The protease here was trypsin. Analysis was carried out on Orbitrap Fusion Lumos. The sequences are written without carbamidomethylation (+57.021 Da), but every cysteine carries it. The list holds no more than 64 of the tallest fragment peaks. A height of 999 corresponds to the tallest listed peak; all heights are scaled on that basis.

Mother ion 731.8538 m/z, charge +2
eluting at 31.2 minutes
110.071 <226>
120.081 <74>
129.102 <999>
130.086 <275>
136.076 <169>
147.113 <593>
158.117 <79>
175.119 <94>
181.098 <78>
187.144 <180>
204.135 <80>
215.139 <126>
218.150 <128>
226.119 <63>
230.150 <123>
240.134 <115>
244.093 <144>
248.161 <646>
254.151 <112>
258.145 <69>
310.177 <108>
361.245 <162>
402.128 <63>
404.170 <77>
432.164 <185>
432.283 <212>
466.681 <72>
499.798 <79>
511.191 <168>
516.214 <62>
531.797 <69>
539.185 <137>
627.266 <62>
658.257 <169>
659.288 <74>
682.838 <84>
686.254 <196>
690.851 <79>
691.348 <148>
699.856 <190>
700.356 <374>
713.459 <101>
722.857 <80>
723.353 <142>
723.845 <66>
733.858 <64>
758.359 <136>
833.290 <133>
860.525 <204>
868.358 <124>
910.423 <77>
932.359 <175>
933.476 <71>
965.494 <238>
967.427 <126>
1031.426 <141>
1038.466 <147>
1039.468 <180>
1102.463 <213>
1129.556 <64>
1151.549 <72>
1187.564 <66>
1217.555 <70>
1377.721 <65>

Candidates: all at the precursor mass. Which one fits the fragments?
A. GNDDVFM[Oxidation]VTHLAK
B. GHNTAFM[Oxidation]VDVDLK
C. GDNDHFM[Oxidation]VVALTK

The peptide is GDNDHFM[Oxidation]VVALTK (C).

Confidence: 0.99
Ion assignments: 129.10 y1-H2O, 248.16 y2, 147.11 y1, 130.09 y1-NH3, 110.07 Imm-H, 1102.46 b10, 432.28 y4, 860.53 y8-CH4SO, 686.25 b6, 699.86 prec-CH4SO^2+, 1039.47 b10-CH4SO M+1, 932.36 b8, 658.26 a6, 511.19 a5, 361.25 y3, 1038.47 b10-CH4SO, 1031.43 b9, 539.19 b5, 833.29 b7, 967.43 b9-CH4SO, 868.36 b8-CH4SO, 230.15 y2-H2O, 713.46 y7-CH4SO, 120.08 Imm-F, 1151.55 b11-CH4SO, 466.68 b8^2+, 402.13 b4, 516.21 b9^2+